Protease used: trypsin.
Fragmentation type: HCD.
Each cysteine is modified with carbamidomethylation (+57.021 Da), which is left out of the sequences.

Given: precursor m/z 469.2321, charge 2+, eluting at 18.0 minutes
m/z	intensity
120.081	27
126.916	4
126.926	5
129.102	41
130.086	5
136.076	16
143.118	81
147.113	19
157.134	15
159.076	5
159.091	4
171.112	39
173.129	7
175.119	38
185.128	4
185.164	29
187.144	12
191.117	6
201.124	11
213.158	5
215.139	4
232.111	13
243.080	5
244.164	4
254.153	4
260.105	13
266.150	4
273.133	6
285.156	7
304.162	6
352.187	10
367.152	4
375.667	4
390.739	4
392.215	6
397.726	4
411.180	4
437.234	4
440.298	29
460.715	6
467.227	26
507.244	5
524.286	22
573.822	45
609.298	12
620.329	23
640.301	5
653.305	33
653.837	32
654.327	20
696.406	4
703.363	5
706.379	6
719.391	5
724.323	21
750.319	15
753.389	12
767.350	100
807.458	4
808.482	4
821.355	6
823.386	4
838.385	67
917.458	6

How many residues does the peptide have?
The peptide has 7 residues.

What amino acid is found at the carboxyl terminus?
Arginine, symbol R.

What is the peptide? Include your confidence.
VANWYER
Estimated probability: 99%
Lower-ranked matches: -

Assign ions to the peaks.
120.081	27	?
126.916	4	?
126.926	5	?
129.102	41	?
130.086	5	?
136.076	16	immonium Y
143.118	81	a2
147.113	19	?
157.134	15	?
159.076	5	?
159.091	4	immonium W
171.112	39	b2
173.129	7	?
175.119	38	y1
185.128	4	?
185.164	29	?
187.144	12	?
191.117	6	?
201.124	11	?
213.158	5	?
215.139	4	?
232.111	13	?
243.080	5	?
244.164	4	?
254.153	4	?
260.105	13	?
266.150	4	?
273.133	6	?
285.156	7	b3
304.162	6	y2
352.187	10	?
367.152	4	?
375.667	4	y5-NH3++
390.739	4	?
392.215	6	?
397.726	4	?
411.180	4	y6-NH3++
437.234	4	?
440.298	29	?
460.715	6	precursor-NH3++
467.227	26	y3
507.244	5	?
524.286	22	?
573.822	45	?
609.298	12	?
620.329	23	?
640.301	5	?
653.305	33	y4
653.837	32	?
654.327	20	?
696.406	4	?
703.363	5	?
706.379	6	?
719.391	5	?
724.323	21	?
750.319	15	y5-NH3
753.389	12	?
767.350	100	y5
807.458	4	?
808.482	4	?
821.355	6	y6-NH3
823.386	4	?
838.385	67	y6
917.458	6	?

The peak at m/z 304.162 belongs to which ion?
m/z 304.162 is identified as y2, representing the last 2 residues (ER), charge 1+.